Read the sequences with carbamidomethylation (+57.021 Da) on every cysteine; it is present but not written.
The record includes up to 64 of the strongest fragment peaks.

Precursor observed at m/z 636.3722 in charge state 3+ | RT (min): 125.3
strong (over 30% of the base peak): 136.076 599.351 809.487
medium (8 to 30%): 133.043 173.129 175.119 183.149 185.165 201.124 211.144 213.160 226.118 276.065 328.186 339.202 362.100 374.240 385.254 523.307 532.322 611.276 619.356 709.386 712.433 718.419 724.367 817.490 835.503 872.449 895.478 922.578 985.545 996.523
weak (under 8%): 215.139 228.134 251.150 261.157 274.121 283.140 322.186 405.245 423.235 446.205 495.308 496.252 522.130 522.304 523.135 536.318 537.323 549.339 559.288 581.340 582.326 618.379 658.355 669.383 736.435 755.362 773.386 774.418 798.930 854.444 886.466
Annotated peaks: 261.157 y2+, 374.240 y3+, 599.351 y5+, 712.433 y6+, 809.487 y7+, 405.245 y7++, 922.578 y8+, 213.160 b2+, 328.186 b3+, 709.386 b8+, 872.449 b9+, 985.545 b10+, 582.326 y5-NH3+, 854.444 b9-H2O+, 185.165 a2+, 183.149 internal LP-CO, 211.144 internal LP, 226.118 internal PQ, 228.134 internal LN, 283.140 internal GGPA, 339.202 internal LPQ, 549.339 internal PLPQL, 136.076 immonium Y
Best match: IVDVGGPAYLLPLPQLNK
Certainty: 0.99
Alternative assignments: -
Mods: none; Mass error: +1.0 ppm; Backbone bonds with an ion: 10 of 17; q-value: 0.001; Precursor neutral mass: 1906.095 Da; Cleavage: one end was not made by the enzyme

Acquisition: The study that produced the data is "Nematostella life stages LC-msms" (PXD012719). The sample comes from Nematostella vectensis. Digest: trypsin. How were the spectra acquired? On Q Exactive, using HCD.